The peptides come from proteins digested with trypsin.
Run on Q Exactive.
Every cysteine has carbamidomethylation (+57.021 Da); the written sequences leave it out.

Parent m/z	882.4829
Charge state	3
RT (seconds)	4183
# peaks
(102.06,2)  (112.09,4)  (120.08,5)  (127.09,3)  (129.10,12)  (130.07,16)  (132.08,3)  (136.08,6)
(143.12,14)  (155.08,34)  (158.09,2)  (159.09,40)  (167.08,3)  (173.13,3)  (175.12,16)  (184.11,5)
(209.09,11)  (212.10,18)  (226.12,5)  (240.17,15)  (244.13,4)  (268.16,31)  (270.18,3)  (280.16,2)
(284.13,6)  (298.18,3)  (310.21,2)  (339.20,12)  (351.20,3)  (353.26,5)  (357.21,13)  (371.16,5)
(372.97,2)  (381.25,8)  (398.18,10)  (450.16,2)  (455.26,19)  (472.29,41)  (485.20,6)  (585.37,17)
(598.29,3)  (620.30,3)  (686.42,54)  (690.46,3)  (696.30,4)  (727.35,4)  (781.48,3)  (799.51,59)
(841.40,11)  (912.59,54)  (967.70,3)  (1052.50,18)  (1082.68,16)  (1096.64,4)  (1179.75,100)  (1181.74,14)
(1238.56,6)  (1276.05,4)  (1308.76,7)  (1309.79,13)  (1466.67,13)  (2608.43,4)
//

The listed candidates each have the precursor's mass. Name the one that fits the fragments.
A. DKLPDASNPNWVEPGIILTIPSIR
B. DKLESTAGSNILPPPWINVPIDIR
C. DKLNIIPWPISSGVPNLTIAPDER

Select A (DKLPDASNPNWVEPGIILTIPSIR). Counting the matched b and y ions gives 15 for A, 3 for B and 3 for C.

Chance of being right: 0.99
Assigned peaks:
175.12: y1
472.29: y4
585.37: y5
686.42: y6
799.51: y7
912.59: y8
1082.68: y10
1179.75: y11
244.13: b2
357.21: b3
727.35: b7
841.40: b8
1052.50: b10
1238.56: b11
1466.67: b13
158.09: y1-NH3
455.26: y4-NH3
781.48: y7-H2O
226.12: b2-H2O
339.20: b3-H2O
127.09: internal PG-CO
155.08: internal PG
184.11: internal NP-CO
212.10: internal NP
268.16: internal PGI
280.16: internal IPS-H2O
284.13: internal PDA
298.18: internal IPS
371.16: internal PDAS
381.25: internal PGII
398.18: internal PNW
485.20: internal PDASN
102.06: imm(E)
159.09: imm(W)